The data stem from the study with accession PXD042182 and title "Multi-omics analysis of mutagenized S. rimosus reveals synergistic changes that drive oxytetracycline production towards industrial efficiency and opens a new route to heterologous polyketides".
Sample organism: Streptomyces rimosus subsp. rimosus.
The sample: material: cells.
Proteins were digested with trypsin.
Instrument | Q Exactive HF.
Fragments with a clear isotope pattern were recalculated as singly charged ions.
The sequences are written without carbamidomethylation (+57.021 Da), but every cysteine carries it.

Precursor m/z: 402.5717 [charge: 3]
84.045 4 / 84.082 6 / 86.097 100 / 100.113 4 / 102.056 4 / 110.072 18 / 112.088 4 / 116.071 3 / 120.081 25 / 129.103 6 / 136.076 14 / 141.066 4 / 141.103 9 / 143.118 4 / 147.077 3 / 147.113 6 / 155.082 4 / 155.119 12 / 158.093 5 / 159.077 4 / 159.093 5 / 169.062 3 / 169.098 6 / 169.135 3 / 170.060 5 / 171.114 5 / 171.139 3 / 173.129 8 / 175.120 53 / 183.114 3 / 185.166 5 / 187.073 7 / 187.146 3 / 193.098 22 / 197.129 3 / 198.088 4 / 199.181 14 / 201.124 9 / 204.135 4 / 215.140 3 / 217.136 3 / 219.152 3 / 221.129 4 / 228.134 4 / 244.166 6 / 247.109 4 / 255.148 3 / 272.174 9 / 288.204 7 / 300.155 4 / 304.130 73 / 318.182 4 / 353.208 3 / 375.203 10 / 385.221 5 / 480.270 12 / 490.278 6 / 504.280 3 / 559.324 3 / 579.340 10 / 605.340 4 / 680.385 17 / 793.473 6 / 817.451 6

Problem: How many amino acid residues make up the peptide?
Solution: Residues: 11.

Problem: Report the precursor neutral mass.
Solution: 1204.693 Da [(m/z − 1.00728) × 3].

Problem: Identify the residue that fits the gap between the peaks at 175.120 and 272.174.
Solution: Delta = 97.054; match: proline (P) (residue mass 97.053).

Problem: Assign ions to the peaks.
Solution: 84.045 E-H2O immonium, 86.097 L/I immonium, 102.056 E immonium, 110.072 H immonium, 112.088 R-NH3 immonium, 143.118 LG-CO internal, 158.093 y1-NH3, 159.077 GE-CO internal, 169.062 GE-H2O internal, 171.114 LG internal, 173.129 TV-CO internal, 175.120 y1, 183.114 TV-H2O internal, 187.073 GE internal, 187.146 LT-CO internal, 197.129 LT-H2O internal, 199.181 a2, 201.124 TV internal, 215.140 LT internal, 255.148 y2-NH3, 272.174 y2, 300.155 LGE internal, 480.270 y4, 490.278 y9++, 579.340 y5, 680.385 y6, 793.473 y7

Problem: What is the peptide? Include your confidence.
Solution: ILGELTVAHPR (0.99)

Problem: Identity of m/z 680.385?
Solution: The m/z 680.385 peak is y6, meaning the last 6 residues (TVAHPR), charge 1+.